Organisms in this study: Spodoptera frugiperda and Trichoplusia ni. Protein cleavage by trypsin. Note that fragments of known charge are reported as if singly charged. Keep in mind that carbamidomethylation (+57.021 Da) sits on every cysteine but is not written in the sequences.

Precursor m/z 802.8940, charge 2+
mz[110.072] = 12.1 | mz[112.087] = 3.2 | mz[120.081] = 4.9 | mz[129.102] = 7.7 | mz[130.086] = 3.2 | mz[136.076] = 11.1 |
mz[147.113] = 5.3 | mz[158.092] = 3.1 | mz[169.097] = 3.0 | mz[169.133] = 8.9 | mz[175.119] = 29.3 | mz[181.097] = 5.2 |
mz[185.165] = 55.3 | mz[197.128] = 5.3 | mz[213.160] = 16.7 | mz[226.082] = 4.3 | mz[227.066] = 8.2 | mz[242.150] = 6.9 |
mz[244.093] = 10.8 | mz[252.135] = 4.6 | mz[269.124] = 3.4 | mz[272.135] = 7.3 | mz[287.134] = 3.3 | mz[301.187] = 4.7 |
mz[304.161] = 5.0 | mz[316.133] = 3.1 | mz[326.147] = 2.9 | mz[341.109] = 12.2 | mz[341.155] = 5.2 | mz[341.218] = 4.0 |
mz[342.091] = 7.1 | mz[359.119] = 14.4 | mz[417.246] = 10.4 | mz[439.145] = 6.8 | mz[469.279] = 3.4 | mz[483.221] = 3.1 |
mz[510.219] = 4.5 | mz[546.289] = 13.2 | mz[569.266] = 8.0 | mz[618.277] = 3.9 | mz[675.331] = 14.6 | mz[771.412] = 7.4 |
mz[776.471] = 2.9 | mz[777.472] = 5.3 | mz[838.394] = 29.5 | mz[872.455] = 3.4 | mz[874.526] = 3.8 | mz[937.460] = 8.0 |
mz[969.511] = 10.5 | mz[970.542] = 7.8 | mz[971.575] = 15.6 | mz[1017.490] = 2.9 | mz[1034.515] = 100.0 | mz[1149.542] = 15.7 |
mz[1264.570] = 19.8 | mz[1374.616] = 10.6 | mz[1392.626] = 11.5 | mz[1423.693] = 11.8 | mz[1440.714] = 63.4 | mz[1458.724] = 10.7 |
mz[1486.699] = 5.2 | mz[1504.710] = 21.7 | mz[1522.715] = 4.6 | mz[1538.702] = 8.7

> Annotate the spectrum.
112.087 R-NH3 immonium
136.076 Y immonium
158.092 y1-NH3
169.133 internal PV-CO
175.119 y1
185.165 a2
197.128 internal PV
213.160 b2
242.150 internal IQ
244.093 internal QD
287.134 y2-NH3
304.161 y2
341.218 b3
359.119 internal QDD
417.246 y3
546.289 y4
618.277 internal PVYEE
675.331 y5
838.394 y6
937.460 y7
1017.490 y8-NH3
1034.515 y8
1149.542 y9
1264.570 y10
1374.616 y11-H2O
1392.626 y11

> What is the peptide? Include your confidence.
  VIQDDPVYEEIER - 99%